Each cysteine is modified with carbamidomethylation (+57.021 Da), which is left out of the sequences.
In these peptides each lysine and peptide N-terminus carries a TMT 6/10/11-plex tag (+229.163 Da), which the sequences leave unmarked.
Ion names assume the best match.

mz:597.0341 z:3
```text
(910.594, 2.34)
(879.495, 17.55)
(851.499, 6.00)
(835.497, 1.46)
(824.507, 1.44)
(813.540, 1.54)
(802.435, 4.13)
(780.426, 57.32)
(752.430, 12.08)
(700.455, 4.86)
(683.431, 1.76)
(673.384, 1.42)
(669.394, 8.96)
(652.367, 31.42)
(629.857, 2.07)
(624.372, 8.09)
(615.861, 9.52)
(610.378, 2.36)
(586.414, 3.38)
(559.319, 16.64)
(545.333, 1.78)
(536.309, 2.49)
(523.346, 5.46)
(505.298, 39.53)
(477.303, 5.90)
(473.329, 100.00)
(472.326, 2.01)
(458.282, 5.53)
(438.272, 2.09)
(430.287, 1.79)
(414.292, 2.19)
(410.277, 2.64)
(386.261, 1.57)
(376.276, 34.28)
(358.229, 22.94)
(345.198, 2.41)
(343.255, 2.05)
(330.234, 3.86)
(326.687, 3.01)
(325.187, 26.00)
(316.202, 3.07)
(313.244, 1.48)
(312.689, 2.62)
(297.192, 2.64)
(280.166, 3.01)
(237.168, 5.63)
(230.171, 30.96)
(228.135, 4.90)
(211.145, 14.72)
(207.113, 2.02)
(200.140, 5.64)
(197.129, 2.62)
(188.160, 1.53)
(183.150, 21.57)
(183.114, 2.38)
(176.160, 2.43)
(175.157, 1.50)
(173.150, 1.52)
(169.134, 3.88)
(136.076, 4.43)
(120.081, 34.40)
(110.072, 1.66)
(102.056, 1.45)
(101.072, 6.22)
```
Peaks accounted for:
- 101.07: imm(Q)
- 120.08: imm(F)
- 169.13: internal-VP-CO
- 183.15: internal-PL-CO
- 197.13: internal-VP
- 200.14: internal-QV-CO
- 211.15: internal-PL
- 228.14: internal-QV
- 230.17: tag ion
- 237.17: y(2)²⁺
- 325.19: internal-QVP
- 330.23: a(1)
- 358.23: b(1)
- 376.28: y(1)
- 438.27: internal-QVPL
- 473.33: y(2)
- 477.30: a(2)
- 505.30: b(2)
- 586.41: y(3)
- 624.37: a(3)
- 652.37: b(3)
- 683.43: y(4)-NH3
- 700.46: y(4)
- 752.43: a(4)
- 780.43: b(4)
- 813.54: y(5)
- 851.50: a(5)
- 879.50: b(5)
- 910.59: y(6)
Rank 1: QFFQVPLNIPK
Chance of being right: 99%
Next best: none found
Formula: C81[13C]8H139N17[15N]2O19 | Theoretical neutral mass: 1788.0704 Da | Error: +5.6 ppm | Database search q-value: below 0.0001 | From protein: Glutathione S-transferase kappa 1 (Gstk1, Q9DCM2) | Residues: 75-85 | Species: Mus musculus | Observed mass: 1788.080 Da

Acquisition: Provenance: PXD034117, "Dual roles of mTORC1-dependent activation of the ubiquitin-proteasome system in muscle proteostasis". This one is from Mus musculus. Digestion enzyme: trypsin. The spectra were recorded on Q Exactive HF.